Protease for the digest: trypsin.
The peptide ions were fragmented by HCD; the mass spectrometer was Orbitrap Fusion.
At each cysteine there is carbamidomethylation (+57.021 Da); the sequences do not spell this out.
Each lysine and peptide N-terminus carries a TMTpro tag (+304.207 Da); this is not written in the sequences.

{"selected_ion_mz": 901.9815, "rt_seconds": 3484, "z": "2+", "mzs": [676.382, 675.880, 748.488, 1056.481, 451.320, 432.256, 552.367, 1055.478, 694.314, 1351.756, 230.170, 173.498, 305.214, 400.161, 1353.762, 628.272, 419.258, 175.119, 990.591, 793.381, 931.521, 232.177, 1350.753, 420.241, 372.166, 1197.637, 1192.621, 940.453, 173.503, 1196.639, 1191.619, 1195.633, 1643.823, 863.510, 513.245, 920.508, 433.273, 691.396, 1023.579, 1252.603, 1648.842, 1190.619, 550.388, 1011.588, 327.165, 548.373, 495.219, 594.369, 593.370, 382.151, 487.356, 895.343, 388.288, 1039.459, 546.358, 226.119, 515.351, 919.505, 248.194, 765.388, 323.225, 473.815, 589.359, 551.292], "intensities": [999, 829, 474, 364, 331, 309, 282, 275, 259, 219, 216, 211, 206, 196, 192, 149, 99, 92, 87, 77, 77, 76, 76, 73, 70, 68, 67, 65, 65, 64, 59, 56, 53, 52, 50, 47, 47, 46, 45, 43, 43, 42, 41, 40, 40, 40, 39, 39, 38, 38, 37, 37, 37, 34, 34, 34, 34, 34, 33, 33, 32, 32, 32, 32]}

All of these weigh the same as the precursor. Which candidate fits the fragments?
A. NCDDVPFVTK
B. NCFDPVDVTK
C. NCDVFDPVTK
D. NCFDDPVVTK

C. Per candidate, the matched b and y ions number 4 for A, 4 for B, 10 for C and 3 for D.

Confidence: near certain
Identified fragments: 748.488 = y4, 1056.481 = b6+i, 451.320 = y1, 432.256 = y5(2+), 552.367 = y2, 1055.478 = b6, 694.314 = b3, 305.214 = intact tag, 419.258 = b1, 793.381 = b4, 940.453 = b5, 863.510 = y5, 765.388 = a4, 551.292 = a2